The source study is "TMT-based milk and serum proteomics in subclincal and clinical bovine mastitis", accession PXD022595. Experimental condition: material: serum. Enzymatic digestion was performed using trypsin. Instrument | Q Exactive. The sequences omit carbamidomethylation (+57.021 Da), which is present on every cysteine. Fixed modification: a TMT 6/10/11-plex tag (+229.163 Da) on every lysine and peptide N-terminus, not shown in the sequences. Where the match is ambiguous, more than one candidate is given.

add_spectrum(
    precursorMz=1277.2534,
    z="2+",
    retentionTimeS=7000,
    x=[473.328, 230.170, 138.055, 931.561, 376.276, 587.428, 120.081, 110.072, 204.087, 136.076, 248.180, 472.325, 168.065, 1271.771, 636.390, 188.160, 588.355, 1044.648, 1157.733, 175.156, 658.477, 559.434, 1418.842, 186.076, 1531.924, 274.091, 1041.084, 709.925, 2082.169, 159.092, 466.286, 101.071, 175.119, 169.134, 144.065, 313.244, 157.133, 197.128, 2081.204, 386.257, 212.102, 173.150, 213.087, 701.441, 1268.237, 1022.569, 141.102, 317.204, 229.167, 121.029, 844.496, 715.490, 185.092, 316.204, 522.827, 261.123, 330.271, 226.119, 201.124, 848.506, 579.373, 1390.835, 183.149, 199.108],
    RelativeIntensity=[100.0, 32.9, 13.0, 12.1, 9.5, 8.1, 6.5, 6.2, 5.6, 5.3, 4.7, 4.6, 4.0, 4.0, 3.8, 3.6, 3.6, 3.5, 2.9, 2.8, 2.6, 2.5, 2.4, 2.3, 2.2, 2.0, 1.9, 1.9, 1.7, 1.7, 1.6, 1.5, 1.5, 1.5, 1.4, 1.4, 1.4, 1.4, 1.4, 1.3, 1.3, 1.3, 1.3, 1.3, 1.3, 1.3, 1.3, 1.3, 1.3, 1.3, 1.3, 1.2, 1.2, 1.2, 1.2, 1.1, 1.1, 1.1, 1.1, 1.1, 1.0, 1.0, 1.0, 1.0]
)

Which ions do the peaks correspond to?
120.081 immonium F; 185.092 int. DP-CO; 201.124 int. LS; 213.087 int. DP; 230.170 cleaved tag; 376.276 y1; 473.328 y2; 559.434 a1; 587.428 b1; 588.355 y3; 636.390 b8++; 701.441 y4; 709.925 b9++; 715.490 b3; 844.496 b12-H2O++; 848.506 y5; 931.561 b5; 1022.569 y7; 1041.084 b15++; 1044.648 b6; 1157.733 b7; 1268.237 precursor-H2O++; 1271.771 b8; 1418.842 b9; 1531.924 b10

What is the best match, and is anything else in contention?
KAGTDLLNFLSSFIDPK, very high

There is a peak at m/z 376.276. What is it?
The peak at m/z 376.276 is assigned to y1, which represents the last residue (K), charge 1+.

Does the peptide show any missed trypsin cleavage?
1; cleavage was missed after K1.